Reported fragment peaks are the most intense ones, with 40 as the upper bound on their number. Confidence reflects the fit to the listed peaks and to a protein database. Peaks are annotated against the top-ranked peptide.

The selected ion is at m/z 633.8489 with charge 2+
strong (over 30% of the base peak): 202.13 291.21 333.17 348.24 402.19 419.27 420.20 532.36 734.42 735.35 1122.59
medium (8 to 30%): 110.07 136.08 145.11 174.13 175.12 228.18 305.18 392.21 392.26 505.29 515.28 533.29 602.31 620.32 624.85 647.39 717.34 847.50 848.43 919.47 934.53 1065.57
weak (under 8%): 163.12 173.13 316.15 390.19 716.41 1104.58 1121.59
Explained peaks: 291.21 is y1 +K(itraq4), 348.24 is y2 +G, 419.27 is y3 +A, 532.36 is y4 +L, 647.39 is y5 +D, 734.42 is y6 +S, 847.50 is y7 +I, 934.53 is y8 +S, 1065.57 is y9 +M, 202.13 is b1 +(itraq4)-G, 333.17 is b2 +M, 420.20 is b3 +S, 533.29 is b4 +I, 620.32 is b5 +S, 735.35 is b6 +D, 848.43 is b7 +L, 919.47 is b8 +A, 716.41 is y6-18, 402.19 is b3-18, 515.28 is b4-18, 602.31 is b5-18, 717.34 is b6-18, 174.13 is a1, 305.18 is a2, 392.21 is a3, 505.29 is a4, 624.85 is precursor-18^2, 316.15 is internal ISD, 145.11 is whole tag
Proposed peptides:
1) (itraq4)-GMSISDLAGK(itraq4), 0.99
PTMs: an iTRAQ 4-plex tag on the N-terminus and an iTRAQ 4-plex tag on K10 | Elemental formula: C48[13C]6H95N13[15N]2O17S | Theoretical neutral mass: 1265.6893 Da | Matched intensity: 88% | Bonds covered: 9 of 9 | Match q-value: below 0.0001 | Protein's organism: Mus musculus | Residues whose order the peaks leave open: none

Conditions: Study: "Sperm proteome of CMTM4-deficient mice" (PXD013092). Sampled organism(s): Mus musculus. Sample conditions: material: sperm; itraq mix: Cmtm4 knockout and wild type. Protein cleavage by trypsin. Acquisition instrument: Q Exactive.